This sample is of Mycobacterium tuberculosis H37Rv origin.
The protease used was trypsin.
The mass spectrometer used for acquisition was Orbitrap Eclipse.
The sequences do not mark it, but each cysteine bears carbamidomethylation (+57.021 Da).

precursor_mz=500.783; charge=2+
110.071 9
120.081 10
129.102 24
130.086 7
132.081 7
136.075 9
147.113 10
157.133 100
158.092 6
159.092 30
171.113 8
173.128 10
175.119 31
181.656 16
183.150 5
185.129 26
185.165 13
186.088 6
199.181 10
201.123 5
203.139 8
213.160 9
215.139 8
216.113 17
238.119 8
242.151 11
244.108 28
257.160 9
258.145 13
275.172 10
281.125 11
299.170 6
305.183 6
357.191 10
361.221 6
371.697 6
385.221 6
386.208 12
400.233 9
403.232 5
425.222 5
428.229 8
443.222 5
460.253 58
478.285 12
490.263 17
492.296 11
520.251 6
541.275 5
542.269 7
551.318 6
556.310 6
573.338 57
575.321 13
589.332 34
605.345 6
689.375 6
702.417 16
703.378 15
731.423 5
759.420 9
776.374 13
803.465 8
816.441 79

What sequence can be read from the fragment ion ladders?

The 2+ precursor at m/z 500.783 corresponds to a neutral mass of 999.551 Da.

y-ion ladder, read starting at the C-terminus, from H2O plus a proton (19.018):
y1 147.113: +128.095 = K
y2 275.172: +128.059 = Q
y3 403.232: +128.060 = Q
y4 460.253: +57.021 = G
y5 573.338: +113.085 = L/I
y6 759.420: +186.082 = W
y7 816.441: +57.021 = G
From the end of the y ladder to the whole peptide (MH+): 184.12 = a gap (could be A + L/I, in either order)

From the N-terminus, the b series, with one proton (1.007) as its origin:
b2 185.129: +184.122 = a gap (could be A + L/I, in either order)
b3 242.151: +57.022 = G
b4 428.229: +186.078 = W

So far the sequence reads (184.122 Da)GWLGQQK, with masses in place of the unread parts. I and L are not distinguished.

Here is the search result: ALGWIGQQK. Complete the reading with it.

The gap of 184.122 is AL, calculated 184.121.
The whole peptide comes to 999.550 Da, against 999.551 measured.

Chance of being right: 0.99
Labelled peaks: 129.102 (y1-H2O); 130.086 (y1-NH3); 147.113 (y1); 157.133 (a2); 158.092 (int(GQ-CO)); 159.092 (imm W); 171.113 (int(LG)); 185.129 (b2); 186.088 (int(GQ)); 216.113 (int(GW-CO)); 242.151 (b3); 244.108 (int(GW)); 257.160 (y2-H2O); 258.145 (y2-NH3); 275.172 (y2); 299.170 (int(IGQ)); 357.191 (int(LGW)); 371.697 (y6-NH3++); 385.221 (y3-H2O); 386.208 (y3-NH3); 400.233 (a4); 403.232 (y3); 428.229 (b4); 443.222 (y4-NH3); 460.253 (y4); 556.310 (y5-NH3); 573.338 (y5); 759.420 (y6); 816.441 (y7)